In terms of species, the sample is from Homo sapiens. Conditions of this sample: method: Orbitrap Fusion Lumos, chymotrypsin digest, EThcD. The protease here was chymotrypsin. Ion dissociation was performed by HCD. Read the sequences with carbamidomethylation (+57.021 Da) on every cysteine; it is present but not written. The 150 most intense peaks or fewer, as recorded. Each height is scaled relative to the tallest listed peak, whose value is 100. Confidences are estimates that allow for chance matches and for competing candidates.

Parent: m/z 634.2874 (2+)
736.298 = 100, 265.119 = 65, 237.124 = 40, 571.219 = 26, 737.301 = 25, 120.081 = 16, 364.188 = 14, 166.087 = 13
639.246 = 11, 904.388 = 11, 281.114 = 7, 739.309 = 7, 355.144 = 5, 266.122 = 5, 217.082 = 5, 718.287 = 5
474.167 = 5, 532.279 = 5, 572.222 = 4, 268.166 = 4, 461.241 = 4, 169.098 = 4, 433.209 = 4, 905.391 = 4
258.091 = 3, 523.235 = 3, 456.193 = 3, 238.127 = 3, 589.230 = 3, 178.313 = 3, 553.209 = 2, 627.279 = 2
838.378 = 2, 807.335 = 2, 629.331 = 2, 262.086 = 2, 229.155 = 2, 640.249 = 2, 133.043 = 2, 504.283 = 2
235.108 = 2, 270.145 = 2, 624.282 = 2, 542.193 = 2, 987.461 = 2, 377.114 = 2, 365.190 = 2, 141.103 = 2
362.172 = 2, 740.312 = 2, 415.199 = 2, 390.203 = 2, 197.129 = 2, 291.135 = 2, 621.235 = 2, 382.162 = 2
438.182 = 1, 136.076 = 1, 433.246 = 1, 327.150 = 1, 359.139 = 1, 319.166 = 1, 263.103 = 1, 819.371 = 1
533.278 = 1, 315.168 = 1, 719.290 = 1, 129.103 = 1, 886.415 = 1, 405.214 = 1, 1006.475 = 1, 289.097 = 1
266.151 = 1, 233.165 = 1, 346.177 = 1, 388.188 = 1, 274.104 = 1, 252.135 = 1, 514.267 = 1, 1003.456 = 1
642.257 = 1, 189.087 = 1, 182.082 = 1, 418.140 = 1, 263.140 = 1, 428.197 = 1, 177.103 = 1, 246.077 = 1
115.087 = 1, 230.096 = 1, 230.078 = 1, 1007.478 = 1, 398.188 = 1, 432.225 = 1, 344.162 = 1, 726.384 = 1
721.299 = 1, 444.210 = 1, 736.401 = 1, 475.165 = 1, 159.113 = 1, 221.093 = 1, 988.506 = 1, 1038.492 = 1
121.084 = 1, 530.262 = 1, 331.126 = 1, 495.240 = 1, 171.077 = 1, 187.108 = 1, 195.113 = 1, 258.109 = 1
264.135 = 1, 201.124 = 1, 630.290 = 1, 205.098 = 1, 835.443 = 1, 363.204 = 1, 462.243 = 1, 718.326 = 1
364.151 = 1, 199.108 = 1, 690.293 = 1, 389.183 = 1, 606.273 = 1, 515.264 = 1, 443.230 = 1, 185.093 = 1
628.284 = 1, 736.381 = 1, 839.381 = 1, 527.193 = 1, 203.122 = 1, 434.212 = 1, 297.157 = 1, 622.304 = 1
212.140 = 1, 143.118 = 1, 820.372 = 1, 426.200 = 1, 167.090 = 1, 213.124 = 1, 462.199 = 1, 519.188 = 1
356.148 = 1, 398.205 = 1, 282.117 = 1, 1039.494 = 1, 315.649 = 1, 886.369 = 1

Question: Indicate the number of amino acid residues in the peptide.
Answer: 11 amino acid residues.

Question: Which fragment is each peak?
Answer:
ion	m/z
y6	736.298
b2	265.119
a2	237.124
internal PPCTD	571.219
y6 13C	737.301
F immonium	120.081
b3	364.188
y1	166.087
y5	639.246
y8	904.388
y2	281.114
internal PPC	355.144
b2 13C	266.122
internal TD	217.082
y6-H2O	718.287
internal PCTD	474.167
b5	532.279
internal PPCTD 13C	572.222
internal VPA	268.166
b4	461.241
internal PA	169.098
y8 13C	905.391
internal PC	258.091
internal PAPPC	523.235
internal PPCT	456.193
a2 13C	238.127
y7	807.335
b6	629.331
internal CT	262.086
y5 13C	640.249
C(cam) immonium	133.043
a5	504.283
internal PAPPCT	624.282
y4	542.193
b9	987.461
internal CTD	377.114
b3 13C	365.190
internal PA-CO	141.103
internal VP	197.129
y5-H2O	621.235
y3	382.162
Y immonium	136.076
a4	433.246
internal PCT	359.139
y2-H2O	263.103
b5 13C	533.278
y6-H2O 13C	719.290
b8	886.415
internal PAP	266.151
b3-H2O	346.177
b5-H2O	514.267
y9	1003.456
internal TD-CO	189.087
internal YV	263.140
internal PC-CO	230.096
b7	726.384
F immonium 13C	121.084
internal PP	195.113
internal PAPP	363.204
b4 13C	462.243
y3-H2O	364.151
b4-H2O	443.230
y1 13C	167.090
internal PPC 13C	356.148
y2 13C	282.117

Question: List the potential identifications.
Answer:
1) TYVPAPPCTDF [0.99]

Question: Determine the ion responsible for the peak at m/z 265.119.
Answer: At m/z 265.119: b2, corresponding to the first 2 residues (TY), charge 1+.

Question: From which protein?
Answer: N-acetylmuramoyl-L-alanine amidase (PGLYRP2, Q96PD5), residues 412 to 422.

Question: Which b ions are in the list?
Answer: b2, b3, b4, b5, b6, b7, b8 and b9.